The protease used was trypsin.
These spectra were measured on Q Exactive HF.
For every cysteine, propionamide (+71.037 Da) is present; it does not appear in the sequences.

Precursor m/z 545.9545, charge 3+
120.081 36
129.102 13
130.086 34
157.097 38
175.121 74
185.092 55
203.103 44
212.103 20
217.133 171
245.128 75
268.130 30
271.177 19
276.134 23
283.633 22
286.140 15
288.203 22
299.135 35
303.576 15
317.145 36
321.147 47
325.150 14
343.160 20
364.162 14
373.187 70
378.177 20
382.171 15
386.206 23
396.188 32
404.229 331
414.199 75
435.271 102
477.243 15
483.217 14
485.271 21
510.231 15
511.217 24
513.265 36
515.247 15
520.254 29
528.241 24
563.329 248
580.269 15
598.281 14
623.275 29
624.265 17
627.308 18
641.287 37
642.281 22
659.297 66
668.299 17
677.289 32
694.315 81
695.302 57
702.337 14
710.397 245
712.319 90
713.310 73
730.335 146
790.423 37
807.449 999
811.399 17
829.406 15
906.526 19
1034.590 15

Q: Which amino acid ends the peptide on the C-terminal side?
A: R = arginine.

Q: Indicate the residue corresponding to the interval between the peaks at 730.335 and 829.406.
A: Gap of 99.071 observed, consistent with residue mass 99.068 for valine (V).

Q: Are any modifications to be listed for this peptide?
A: No modification to report.

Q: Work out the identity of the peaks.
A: y6 (807.45), y6²⁺ (404.23), y4 (563.33), y5 (710.40), int(PF-CO) (217.13), b8 (730.34), y3 (435.27), b8-H2O (712.32), b4 (414.20), int(PF) (245.13), y1 (175.12), b8-NH3 (713.31), int(PFQ) (373.19), b7 (659.30), b2-H2O (185.09), b2 (203.10), b7-H2O (641.29), y6-NH3 (790.42), imm F (120.08), int(PSTGAV) (513.27), b3 (317.15), b3-H2O (299.14), b4-H2O (396.19), int(PST-H2O) (268.13), int(PFQF) (520.25), a4 (386.21), int(FQ) (276.13), y2 (288.20), int(PSTG) (343.16), int(NP) (212.10), y7 (906.53), y2-NH3 (271.18), b9-H2O (811.40), int(PST) (286.14), b9 (829.41), a8 (702.34), b5-H2O (483.22)

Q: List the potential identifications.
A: {"TTNPSTGAVPFQFLR": 0.99}

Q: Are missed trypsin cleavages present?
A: No missed cleavages.

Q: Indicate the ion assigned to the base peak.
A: m/z 807.449 is y6: the last 6 residues (PFQFLR), charge 1+.

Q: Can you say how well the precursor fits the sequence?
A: The calculated m/z equals 545.9545; accordingly, the error equals 0.0 ppm.

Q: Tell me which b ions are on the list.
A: b2, b3, b4, b7, b8 and b9.